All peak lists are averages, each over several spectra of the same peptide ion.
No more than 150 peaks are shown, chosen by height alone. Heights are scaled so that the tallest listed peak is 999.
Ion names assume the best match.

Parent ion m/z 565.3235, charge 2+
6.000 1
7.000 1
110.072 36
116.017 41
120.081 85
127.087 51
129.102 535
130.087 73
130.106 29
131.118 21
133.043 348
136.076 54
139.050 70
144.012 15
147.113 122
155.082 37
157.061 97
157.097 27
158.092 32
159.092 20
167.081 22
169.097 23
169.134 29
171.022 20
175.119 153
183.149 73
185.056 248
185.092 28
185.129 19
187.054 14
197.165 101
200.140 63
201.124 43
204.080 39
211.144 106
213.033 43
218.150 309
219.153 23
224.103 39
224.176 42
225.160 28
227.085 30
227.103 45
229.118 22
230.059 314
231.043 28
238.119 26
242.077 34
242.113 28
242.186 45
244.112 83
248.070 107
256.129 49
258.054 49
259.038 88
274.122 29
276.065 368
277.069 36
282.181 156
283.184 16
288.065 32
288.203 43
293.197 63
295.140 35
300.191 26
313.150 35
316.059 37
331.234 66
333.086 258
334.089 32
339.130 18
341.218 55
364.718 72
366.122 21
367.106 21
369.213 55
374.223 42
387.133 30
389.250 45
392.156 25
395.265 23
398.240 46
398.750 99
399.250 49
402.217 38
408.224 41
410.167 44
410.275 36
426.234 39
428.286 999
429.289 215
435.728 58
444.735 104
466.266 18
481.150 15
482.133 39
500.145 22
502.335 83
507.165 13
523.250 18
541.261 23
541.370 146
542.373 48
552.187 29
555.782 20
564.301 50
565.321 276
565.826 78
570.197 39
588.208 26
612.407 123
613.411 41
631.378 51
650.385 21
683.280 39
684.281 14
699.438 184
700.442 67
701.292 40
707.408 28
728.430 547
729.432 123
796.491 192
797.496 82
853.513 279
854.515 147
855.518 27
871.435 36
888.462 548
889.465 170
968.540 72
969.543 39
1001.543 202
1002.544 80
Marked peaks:
imm(C(cam)): 133.043
y1-NH3: 158.092
y1: 175.119
b2-H2O: 224.176
b2-NH3: 225.160
b2: 242.186
y2: 288.203
y6²⁺: 364.718
a3: 374.223
internal C(cam)PE: 387.133
y3: 389.250
b3: 402.217
y7-H2O²⁺: 435.728
y7²⁺: 444.735
y4: 502.335
prec²⁺: 565.321
prec²⁺ isotope: 565.826
y5: 631.378
y6: 728.430
y6 isotope: 729.432
y7-NH3: 871.435
y7: 888.462
y7 isotope: 889.465
y8: 1001.543
y8 isotope: 1002.544
Sequence: KIC(cam)PELTLR, 0.99
Molecular formula: C49H88N14O14S | Bond coverage: 8 of 8

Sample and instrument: The sample under study is from Escherichia coli. Spectra were acquired by HCD fragmentation.